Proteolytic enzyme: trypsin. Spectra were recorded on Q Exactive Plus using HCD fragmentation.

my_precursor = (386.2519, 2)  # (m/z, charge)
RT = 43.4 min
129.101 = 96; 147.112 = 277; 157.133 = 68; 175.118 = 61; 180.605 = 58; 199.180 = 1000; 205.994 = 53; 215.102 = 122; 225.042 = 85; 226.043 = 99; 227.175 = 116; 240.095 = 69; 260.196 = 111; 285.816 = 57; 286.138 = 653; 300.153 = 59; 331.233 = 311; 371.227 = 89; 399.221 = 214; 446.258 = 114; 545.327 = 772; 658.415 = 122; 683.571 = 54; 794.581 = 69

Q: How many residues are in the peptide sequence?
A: Length: 7 residues.

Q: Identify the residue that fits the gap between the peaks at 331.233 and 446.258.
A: Between the peaks lies a gap of 115.025, matching aspartate (D), for which the residue mass is 115.027.

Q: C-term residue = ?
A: Residue: lysine (K).

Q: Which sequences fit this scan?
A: LIVDAIK, very strong, 99%

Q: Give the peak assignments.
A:
m/z 129.10: y1-H2O
m/z 147.11: y1
m/z 199.18: a2
m/z 215.10: VD internal
m/z 227.18: b2
m/z 260.20: y2
m/z 286.14: VDA internal
m/z 300.15: DAI internal
m/z 331.23: y3
m/z 399.22: IVDA internal
m/z 446.26: y4
m/z 545.33: y5
m/z 658.42: y6

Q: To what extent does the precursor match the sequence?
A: m/z calculated: 386.2524. Resulting error: -1.2 ppm.

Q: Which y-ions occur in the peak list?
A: y1, y2, y3, y4, y5 and y6.